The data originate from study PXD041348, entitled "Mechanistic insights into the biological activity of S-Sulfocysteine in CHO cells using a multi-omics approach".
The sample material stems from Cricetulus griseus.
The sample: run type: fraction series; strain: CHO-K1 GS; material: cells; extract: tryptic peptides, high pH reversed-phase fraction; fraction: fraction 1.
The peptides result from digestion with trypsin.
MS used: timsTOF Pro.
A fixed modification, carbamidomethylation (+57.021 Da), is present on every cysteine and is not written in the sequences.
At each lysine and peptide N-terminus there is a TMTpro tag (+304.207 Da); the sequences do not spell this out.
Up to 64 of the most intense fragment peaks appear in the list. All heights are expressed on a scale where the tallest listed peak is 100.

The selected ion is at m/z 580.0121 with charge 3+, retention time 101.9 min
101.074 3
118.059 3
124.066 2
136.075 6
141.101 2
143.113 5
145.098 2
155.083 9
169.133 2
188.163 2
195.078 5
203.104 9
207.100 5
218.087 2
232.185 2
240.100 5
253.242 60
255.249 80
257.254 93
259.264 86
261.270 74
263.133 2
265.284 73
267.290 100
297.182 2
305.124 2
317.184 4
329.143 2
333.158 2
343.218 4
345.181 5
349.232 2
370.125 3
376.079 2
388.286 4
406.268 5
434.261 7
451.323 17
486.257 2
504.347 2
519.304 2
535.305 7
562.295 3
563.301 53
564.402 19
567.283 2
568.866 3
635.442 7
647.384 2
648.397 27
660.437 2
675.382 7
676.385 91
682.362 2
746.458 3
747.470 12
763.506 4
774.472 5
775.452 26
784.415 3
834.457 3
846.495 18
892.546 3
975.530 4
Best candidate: EELVAEQAIK
Est. probability: 0.50
Competing matches: EELVAEQALK [0.50]
Precursor neutral mass: 1737.014 Da
Peak annotations (best match): a1 = 406.27, b1 = 434.26, y1 = 451.32, a2 = 535.31, b2 = 563.30, y2 = 564.40, y3 = 635.44, a3 = 648.40, b3 = 676.39, y4 = 763.51, b4 = 775.45, b5 = 846.50, y5 = 892.55, b6 = 975.53